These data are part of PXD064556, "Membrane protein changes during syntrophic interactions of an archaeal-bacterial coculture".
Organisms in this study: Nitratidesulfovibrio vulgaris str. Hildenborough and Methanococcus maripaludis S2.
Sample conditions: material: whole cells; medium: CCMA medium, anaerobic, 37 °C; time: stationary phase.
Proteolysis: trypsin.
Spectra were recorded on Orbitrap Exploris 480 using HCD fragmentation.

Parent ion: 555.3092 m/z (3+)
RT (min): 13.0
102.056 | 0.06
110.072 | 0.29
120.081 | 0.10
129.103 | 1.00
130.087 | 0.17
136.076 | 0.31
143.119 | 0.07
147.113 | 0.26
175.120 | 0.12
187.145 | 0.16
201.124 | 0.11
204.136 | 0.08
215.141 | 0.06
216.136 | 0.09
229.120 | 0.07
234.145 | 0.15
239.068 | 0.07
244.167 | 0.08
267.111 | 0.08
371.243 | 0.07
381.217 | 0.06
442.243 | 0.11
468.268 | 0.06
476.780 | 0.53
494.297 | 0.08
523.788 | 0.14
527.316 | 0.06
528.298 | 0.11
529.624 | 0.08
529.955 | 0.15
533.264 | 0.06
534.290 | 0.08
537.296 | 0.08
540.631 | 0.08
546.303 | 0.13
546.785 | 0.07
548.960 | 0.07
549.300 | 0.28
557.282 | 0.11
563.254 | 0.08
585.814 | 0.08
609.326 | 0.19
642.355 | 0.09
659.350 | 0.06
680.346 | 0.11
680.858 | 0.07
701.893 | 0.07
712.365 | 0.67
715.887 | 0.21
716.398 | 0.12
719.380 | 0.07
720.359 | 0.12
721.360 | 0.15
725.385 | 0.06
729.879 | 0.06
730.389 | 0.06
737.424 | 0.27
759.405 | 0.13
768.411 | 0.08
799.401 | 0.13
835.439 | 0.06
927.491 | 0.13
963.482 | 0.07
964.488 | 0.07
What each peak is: imm E = 102.056, imm F = 120.081, y1-H2O = 129.103, y1-NH3 = 130.087, y1 = 147.113, a2 = 187.145, internal DL-CO = 201.124, b2 = 215.141, y2-H2O = 216.136, internal DL = 229.120, y2 = 234.145, b3 = 371.243, y3 = 381.217, y8-NH3++ = 468.268, y8++ = 476.780, y4 = 494.297, b9++ = 528.298, y9++ = 534.290, p-H2O+++ = 549.300, b10++ = 585.814, y5 = 609.326, b11++ = 642.355, b6 = 712.365, b12++ = 715.887, y12++ = 725.385, y6 = 737.424, b13++ = 759.405, b7 = 799.401, b8 = 927.491
Putative IDs:
1. TLRPEDSKKDLFSK, probability 0.99
PTMs: none; Source protein: Tungsten containing formylmethanofuran dehydrogenase, subunit A (fwdA, Q6LXU8); Protein positions: 70-83; Measured neutral mass: 1662.906 Da